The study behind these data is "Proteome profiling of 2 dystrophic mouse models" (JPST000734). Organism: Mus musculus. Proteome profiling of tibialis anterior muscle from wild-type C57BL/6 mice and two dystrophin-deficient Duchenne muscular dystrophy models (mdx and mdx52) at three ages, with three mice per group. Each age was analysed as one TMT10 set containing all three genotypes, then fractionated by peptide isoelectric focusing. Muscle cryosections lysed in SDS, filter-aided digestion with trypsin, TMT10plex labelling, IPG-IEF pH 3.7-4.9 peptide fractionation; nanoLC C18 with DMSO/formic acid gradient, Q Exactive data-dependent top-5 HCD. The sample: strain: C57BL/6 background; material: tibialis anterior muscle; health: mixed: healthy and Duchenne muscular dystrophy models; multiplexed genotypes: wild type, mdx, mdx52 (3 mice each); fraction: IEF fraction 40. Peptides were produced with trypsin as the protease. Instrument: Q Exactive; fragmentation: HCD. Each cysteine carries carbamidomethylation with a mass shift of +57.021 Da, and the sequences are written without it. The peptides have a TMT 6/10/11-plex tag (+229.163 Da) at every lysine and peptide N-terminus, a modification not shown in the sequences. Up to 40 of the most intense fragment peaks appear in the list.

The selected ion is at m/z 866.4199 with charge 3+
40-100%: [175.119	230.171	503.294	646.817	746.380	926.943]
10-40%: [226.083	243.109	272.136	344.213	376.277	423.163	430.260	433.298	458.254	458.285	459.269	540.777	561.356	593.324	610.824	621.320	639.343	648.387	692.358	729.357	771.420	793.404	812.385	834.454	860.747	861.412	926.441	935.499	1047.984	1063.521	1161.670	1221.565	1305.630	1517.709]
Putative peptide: NNYATMRPDSTE[Methyl]IDQDTINR 85%
Mods: methylation on E12 | Molecular formula: C104[13C]4H174N31[15N]O40S | Precursor error: -0.4 ppm | Share of listed intensity explained: 74% | Bonds covered: 12 of 19
Fragment assignments:
503.29: y4
646.82: b9 2+
230.17: whole tag
746.38: y6
926.94: b14 2+ isotope
175.12: y1
926.44: b14 2+
692.36: b4
1305.63: y11
272.14: y2-NH3
1047.98: b16 2+
344.21: b1
621.32: b3
861.41: y7
793.40: b5
458.25: b2
812.39: b12 2+
860.75: prec-NH3 3+
540.78: b7 2+
729.36: y6-NH3
1063.52: b7-NH3
430.26: a2
1517.71: y13
593.32: a3